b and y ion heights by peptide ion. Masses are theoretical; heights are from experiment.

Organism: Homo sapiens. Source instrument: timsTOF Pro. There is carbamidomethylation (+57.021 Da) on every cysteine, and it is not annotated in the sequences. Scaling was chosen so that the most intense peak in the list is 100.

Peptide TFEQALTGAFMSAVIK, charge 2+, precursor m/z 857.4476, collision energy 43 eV
- 249.123 / 38.9 = b2
- 260.197 / 25.6 = y2
- 359.265 / 50.0 = y3
- 378.166 / 100.0 = b3
- 430.302 / 39.5 = y4
- 506.225 / 93.3 = b4
- 517.334 / 38.9 = y5
- 577.262 / 49.4 = b5
- 648.375 / 60.0 = y6
- 690.346 / 21.7 = b6
- 791.393 / 41.1 = b7
- 795.443 / 62.2 = y7
- 866.480 / 7.8 = y8
- 923.502 / 100.0 = y9
- 1024.550 / 70.0 = y10
- 1066.520 / 12.2 = b10
- 1137.634 / 30.0 = y11
- 1208.671 / 31.7 = y12
- 1284.593 / 17.8 = b12
- 1336.729 / 6.1 = y13

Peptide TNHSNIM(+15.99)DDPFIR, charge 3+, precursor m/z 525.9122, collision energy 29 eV
- 216.098 / 20.3 = b2
- 288.203 / 28.6 = y2
- 353.157 / 22.2 = b3
- 435.271 / 45.1 = y3
- 440.189 / 27.8 = b4
- 511.752 / 18.4 = y8^2+
- 532.324 / 100.0 = y4
- 554.232 / 35.7 = b5
- 647.351 / 21.4 = y5
- 667.316 / 32.7 = b6
- 762.378 / 41.4 = y6
- 814.351 / 18.0 = b7
- 909.413 / 8.6 = y7
- 929.378 / 15.4 = b8

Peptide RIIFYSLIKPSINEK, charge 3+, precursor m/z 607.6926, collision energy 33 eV
- 270.192 / 8.7 = b2
- 276.155 / 10.0 = y2
- 344.187 / 11.6 = y6^2+
- 383.277 / 10.4 = b3
- 390.198 / 21.8 = y3
- 408.235 / 14.0 = y7^2+
- 464.777 / 17.4 = y8^2+
- 503.282 / 11.7 = y4
- 503.808 / 20.5 = b8^2+
- 530.345 / 29.5 = b4
- 590.314 / 7.8 = y5
- 616.382 / 13.5 = b10^2+
- 687.367 / 100.0 = y6
- 693.408 / 23.7 = b5
- 773.461 / 19.1 = b13^2+
- 780.440 / 29.9 = b6
- 815.462 / 30.5 = y7
- 837.983 / 21.6 = b14^2+
- 893.524 / 25.6 = b7
- 928.546 / 12.3 = y8
- 1006.608 / 18.6 = b8
- 1041.630 / 5.1 = y9
- 1128.662 / 7.6 = y10
- 1134.703 / 8.0 = b9

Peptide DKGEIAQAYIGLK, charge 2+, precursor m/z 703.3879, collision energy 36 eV
- 244.129 / 40.9 = b2
- 260.197 / 46.5 = y2
- 317.218 / 78.6 = y3
- 430.193 / 43.4 = b4
- 430.302 / 21.4 = y4
- 543.277 / 65.4 = b5
- 593.366 / 61.6 = y5
- 614.314 / 32.7 = b6
- 664.403 / 70.5 = y6
- 742.373 / 15.1 = b7
- 792.461 / 54.1 = y7
- 813.410 / 14.5 = b8
- 863.499 / 100.0 = y8
- 976.473 / 25.8 = b9
- 976.583 / 27.7 = y9
- 1089.557 / 6.9 = b10
- 1105.625 / 33.3 = y10
- 1146.579 / 20.8 = b11
- 1162.647 / 25.8 = y11

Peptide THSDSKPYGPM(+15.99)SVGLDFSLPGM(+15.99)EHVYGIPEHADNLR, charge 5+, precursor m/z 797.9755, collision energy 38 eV
- 239.114 / 36.0 = b2
- 326.146 / 70.0 = b3
- 363.188 / 26.6 = y6^2+
- 377.180 / 42.8 = b7^2+
- 402.246 / 28.6 = y3
- 441.173 / 60.1 = b4
- 476.236 / 100.0 = y8^2+
- 487.222 / 27.6 = b9^2+
- 517.273 / 65.0 = y4
- 528.205 / 21.7 = b5
- 532.778 / 27.6 = y9^2+
- 535.749 / 31.0 = b10^2+
- 561.289 / 4.9 = y10^2+
- 588.310 / 80.8 = y5
- 609.266 / 95.6 = b11^2+
- 642.820 / 10.3 = y11^2+
- 652.782 / 33.0 = b12^2+
- 656.300 / 12.3 = b6
- 702.317 / 58.6 = b13^2+
- 725.369 / 38.9 = y6
- 730.827 / 12.8 = b14^2+
- 760.884 / 33.5 = y13^2+
- 787.369 / 32.0 = b15^2+
- 844.883 / 25.1 = b16^2+
- 854.411 / 22.7 = y7
- 916.416 / 19.7 = b8
- 918.417 / 31.5 = b17^2+
- 927.434 / 30.5 = y16^2+
- 951.464 / 41.9 = y8
- 961.933 / 57.6 = b18^2+
- 973.437 / 26.6 = b9
- 975.960 / 59.1 = y17^2+
- 1018.475 / 10.8 = b19^2+
- 1032.502 / 15.8 = y18^2+
- 1064.548 / 9.9 = y9
- 1076.018 / 40.4 = y19^2+
- 1121.570 / 17.2 = y10
- 1149.552 / 20.7 = y20^2+
- 1207.066 / 11.3 = y21^2+
- 1217.526 / 11.8 = b11
- 1263.608 / 22.2 = y22^2+
- 1284.633 / 16.3 = y11
- 1292.118 / 11.3 = y23^2+
- 1383.702 / 12.8 = y12
- 1385.169 / 23.2 = y25^2+